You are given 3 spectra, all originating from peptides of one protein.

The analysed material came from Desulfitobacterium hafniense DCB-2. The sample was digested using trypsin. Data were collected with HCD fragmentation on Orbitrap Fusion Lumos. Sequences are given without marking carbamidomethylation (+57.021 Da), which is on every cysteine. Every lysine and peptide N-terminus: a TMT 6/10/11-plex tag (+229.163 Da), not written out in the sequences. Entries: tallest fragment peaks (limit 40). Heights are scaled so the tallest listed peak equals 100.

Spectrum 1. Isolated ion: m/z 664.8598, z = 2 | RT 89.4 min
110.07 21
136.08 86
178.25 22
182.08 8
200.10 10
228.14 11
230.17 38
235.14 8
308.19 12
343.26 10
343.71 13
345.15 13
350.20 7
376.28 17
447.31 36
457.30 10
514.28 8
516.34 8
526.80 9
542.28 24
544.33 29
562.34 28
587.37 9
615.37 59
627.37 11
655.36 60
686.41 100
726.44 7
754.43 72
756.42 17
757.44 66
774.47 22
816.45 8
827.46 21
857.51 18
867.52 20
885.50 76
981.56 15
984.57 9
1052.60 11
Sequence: LNSAAAQVYY
Confidence: near certain
Ions assigned: {"y1": 182.08, "y2": 345.15, "b1": 343.26, "b2": 457.30, "b3": 544.33, "b4": 615.37, "b5": 686.41, "b6": 757.44, "b7": 885.50, "b8": 984.57, "a3": 516.34, "a4": 587.37, "a7": 857.51, "internal-AQ": 200.10, "internal-QV": 228.14, "imm(Y)": 136.08, "cleaved tag": 230.17}

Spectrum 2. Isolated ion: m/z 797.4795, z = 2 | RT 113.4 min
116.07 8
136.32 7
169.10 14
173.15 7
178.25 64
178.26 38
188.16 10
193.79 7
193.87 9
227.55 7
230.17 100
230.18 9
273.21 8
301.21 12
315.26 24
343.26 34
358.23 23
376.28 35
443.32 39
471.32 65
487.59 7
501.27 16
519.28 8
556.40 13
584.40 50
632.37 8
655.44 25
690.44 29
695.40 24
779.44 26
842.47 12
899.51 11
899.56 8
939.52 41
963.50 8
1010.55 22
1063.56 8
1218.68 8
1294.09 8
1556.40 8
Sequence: AGLIAPFFGDK
Confidence: near certain
Ions assigned: {"y1": 376.28, "y4": 695.40, "y5": 842.47, "y6": 939.52, "y7": 1010.55, "b1": 301.21, "b2": 358.23, "b3": 471.32, "b4": 584.40, "b5": 655.44, "b7": 899.56, "b10": 1218.68, "a1": 273.21, "a3": 443.32, "a4": 556.40, "internal-AP": 169.10, "cleaved tag": 230.17}

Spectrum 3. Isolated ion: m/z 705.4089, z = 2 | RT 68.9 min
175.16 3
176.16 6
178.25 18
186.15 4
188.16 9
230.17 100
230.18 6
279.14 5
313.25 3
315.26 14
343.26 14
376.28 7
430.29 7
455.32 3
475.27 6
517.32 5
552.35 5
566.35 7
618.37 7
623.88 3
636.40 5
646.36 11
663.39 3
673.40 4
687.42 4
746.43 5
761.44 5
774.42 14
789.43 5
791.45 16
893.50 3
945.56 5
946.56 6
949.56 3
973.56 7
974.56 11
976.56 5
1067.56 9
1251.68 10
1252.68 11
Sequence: ISSEQKPY
Confidence: near certain
Ions assigned: {"y2": 279.14, "y3": 636.40, "y5": 893.50, "y7": 1067.56, "b1": 343.26, "b2": 430.29, "b3": 517.32, "b4": 646.36, "b5": 774.42, "b6^2": 566.35, "a1": 315.26, "a4": 618.37, "a5": 746.43, "cleaved tag": 230.17}

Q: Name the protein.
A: tryptophan synthase (Dhaf_0861, B8FX38).

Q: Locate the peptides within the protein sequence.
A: LNSAAAQVYY (116-125), ISSEQKPY (165-172), AGLIAPFFGDK (273-283).

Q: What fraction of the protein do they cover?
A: The covered part amounts to 29 of 455 residues (6%).